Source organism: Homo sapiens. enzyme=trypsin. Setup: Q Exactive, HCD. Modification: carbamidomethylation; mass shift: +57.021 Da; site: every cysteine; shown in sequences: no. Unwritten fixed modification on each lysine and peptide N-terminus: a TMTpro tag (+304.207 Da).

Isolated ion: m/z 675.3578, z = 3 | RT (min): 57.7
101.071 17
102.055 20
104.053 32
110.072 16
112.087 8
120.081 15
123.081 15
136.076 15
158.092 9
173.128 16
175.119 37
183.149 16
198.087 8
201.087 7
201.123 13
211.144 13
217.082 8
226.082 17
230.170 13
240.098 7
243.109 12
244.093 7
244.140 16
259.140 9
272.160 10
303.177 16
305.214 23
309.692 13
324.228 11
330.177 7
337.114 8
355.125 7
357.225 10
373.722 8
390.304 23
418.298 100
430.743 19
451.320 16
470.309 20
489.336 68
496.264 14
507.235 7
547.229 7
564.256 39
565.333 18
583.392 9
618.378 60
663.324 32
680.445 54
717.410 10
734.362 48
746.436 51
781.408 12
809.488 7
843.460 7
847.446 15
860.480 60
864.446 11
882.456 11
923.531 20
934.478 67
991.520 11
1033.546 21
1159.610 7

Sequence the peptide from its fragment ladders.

With a charge of 3+, the precursor at m/z 675.3578 amounts to 2023.052 Da as a neutral molecule.

y series, read from the C-terminus, beginning at water plus a proton (19.018):
y1 175.119: +156.101 = R
y? 507.235: +332.116 = unidentified residues
y? 564.256: +57.021 = G
y? 663.324: +99.068 = V
y? 734.362: +71.038 = A
y? 847.446: +113.084 = L/I
y? 934.478: +87.032 = S
y? 1033.546: +99.068 = V
What is left from the last y ion to MH+: 990.51 = unidentified residues

b series, reading in from the N-terminus, initial value a proton (1.007):
b1 418.298: +417.291 = L/I with the terminal +304.21
b2 489.336: +71.038 = A
b3 618.378: +129.042 = E
b4 746.436: +128.058 = Q
b5 860.480: +114.044 = N
b6 991.520: +131.040 = M

These steps get as far as LAEQNMVSLAVG{332.116}R, leaving the gaps open. Any L could be I.

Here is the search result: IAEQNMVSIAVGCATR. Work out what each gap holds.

332.116: C(+57.02)AT, 332.115 by calculation
The peptide's calculated mass is 2023.052 Da.

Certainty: secure, 99%
Marked peaks: 101.071 imm Q | 102.055 imm E | 104.053 imm M | 112.087 imm R-NH3 | 158.092 y1-NH3 | 173.128 internal SI-CO | 175.119 y1 | 201.087 internal AE | 201.123 internal SI | 243.109 internal QN | 259.140 y2-NH3 | 272.160 internal SIA | 305.214 whole tag | 330.177 y3-NH3 | 390.304 a1 | 418.298 b1 | 489.336 b2 | 507.235 y4 | 547.229 y5-NH3 | 564.256 y5 | 618.378 b3 | 663.324 y6 | 734.362 y7 | 746.436 b4 | 843.460 b5-NH3 | 847.446 y8 | 860.480 b5 | 934.478 y9 | 991.520 b6 | 1033.546 y10 | 1159.610 b8-H2O